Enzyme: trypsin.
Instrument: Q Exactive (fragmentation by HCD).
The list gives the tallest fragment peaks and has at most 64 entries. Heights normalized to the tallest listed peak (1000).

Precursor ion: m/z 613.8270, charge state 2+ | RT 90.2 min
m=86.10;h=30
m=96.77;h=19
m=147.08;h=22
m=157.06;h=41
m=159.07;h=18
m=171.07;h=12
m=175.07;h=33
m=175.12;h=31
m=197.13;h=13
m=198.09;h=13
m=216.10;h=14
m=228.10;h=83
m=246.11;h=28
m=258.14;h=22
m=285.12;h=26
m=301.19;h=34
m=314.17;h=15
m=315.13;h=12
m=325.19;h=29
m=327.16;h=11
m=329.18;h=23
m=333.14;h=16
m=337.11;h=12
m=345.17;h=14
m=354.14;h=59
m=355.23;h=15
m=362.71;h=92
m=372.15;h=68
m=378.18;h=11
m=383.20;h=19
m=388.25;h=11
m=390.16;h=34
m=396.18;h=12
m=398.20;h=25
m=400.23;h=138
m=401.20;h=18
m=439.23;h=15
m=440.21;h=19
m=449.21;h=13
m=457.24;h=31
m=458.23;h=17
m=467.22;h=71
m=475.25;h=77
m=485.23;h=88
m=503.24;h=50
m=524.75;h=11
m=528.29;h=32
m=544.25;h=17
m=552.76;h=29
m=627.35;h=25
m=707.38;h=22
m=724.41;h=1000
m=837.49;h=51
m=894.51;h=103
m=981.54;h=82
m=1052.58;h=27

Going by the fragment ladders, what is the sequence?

The neutral mass is 1225.639 Da for the 2+ precursor at m/z 613.8270.

y ions: C-terminus first, starting mass water plus a proton (19.018):
y1 175.12: +156.10 = R
y3 400.23: +225.11 = perhaps P + Q (order unknown)
y4 528.29: +128.06 = Q
y5 627.35: +99.06 = V
y6 724.41: +97.06 = P
y7 837.49: +113.08 = L/I
y8 894.51: +57.02 = G
y9 981.54: +87.03 = S
y10 1052.58: +71.04 = A
Beyond the last y ion, up to the whole peptide (MH+): 174.07 = tentatively S + S

b fragments, read from the N-terminus, starting with one proton (1.007):
b2 175.07: +174.06 = tentatively S + S
b3 246.11: +71.04 = A
b4 333.14: +87.03 = S
b5 390.16: +57.02 = G
b6 503.24: +113.08 = L/I

What the steps support is <174.06>ASGLPVQ<225.11>R; they leave the rest open. Each L may be isoleucine.

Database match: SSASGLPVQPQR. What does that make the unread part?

SS accounts for the 174.06 gap (calc. 174.064).
PQ accounts for the 225.11 gap (calc. 225.111).
The whole peptide comes to 1225.641 Da, against 1225.639 measured.

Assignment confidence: confident, 99%
Peak annotations: 86.10 imm. L/I; 147.08 a2; 157.06 b2-H2O; 159.07 int SA; 175.07 b2; 175.12 y1; 197.13 int PV; 198.09 int ASG-H2O; 216.10 int ASG; 228.10 b3-H2O; 246.11 b3; 258.14 int SGL; 315.13 b4-H2O; 325.19 int PVQ; 329.18 int ASGL; 333.14 b4; 362.71 y6²⁺; 372.15 b5-H2O; 383.20 y3-NH3; 390.16 b5; 400.23 y3; 475.25 a6; 485.23 b6-H2O; 503.24 b6; 528.29 y4; 627.35 y5; 707.38 y6-NH3; 724.41 y6; 837.49 y7; 894.51 y8; 981.54 y9; 1052.58 y10